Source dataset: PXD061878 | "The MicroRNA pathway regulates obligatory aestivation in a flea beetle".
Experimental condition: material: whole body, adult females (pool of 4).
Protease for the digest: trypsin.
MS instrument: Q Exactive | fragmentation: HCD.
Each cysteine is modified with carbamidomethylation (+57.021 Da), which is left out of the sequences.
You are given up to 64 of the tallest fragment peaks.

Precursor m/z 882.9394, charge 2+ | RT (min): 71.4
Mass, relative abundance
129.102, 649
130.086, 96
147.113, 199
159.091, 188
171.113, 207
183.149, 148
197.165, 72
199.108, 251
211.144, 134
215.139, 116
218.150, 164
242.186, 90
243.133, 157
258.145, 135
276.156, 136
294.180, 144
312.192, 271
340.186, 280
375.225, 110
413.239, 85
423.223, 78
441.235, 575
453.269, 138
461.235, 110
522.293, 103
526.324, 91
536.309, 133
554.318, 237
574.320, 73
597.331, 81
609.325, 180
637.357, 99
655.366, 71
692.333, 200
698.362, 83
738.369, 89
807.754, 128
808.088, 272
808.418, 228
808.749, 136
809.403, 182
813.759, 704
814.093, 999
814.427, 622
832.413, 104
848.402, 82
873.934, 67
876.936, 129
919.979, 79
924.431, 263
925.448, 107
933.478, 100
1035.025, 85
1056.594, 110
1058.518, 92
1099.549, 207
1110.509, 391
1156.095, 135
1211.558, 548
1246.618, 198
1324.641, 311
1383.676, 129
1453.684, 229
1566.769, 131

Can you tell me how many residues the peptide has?
The peptide has 15 residues.

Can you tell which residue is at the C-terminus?
Lysine, written K.

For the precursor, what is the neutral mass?
Neutral mass = 2 × (m/z − 1.00728) = 1763.864 Da.

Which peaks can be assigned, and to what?
y1 +K: 147.113
y2 +E: 276.156
y3 +V: 375.225
y4 +F: 522.293
y5 +S: 609.325
y6 +E: 738.369
y7 +A: 809.403
y8 +D: 924.431
y9 +W: 1110.509
y10 +T: 1211.558
y11 +L: 1324.641
y12 +E: 1453.684
y13 +L: 1566.769
y14^2 +P: 832.413
b2 +TP: 199.108
b3 +L: 312.192
b4 +E: 441.235
b5 +L: 554.318
b6 +T: 655.366
y1-18: 129.102
y1-17: 130.086
y2-18: 258.145
b3-18: 294.180
b4-18: 423.223
b5-18: 536.309
b6-18: 637.357
a2: 171.113
a4: 413.239
a5: 526.324
prec-18^2: 873.934
internal PL-28: 183.149
internal PL: 211.144
internal LT: 215.139
internal LE: 243.133
internal PLE: 340.186
internal PLEL: 453.269
Imm-W: 159.091

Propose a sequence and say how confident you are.
TPLELTWDAESFVEK
Match probability: 99%

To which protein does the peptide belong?
Bifunctional glutamate/proline--tRNA ligase (PSYICH_LOCUS12295, A0A9P0GDY6), residues 27 to 41.

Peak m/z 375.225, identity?
The peak at m/z 375.225 is y3: the last 3 residues (VEK), charge 1+.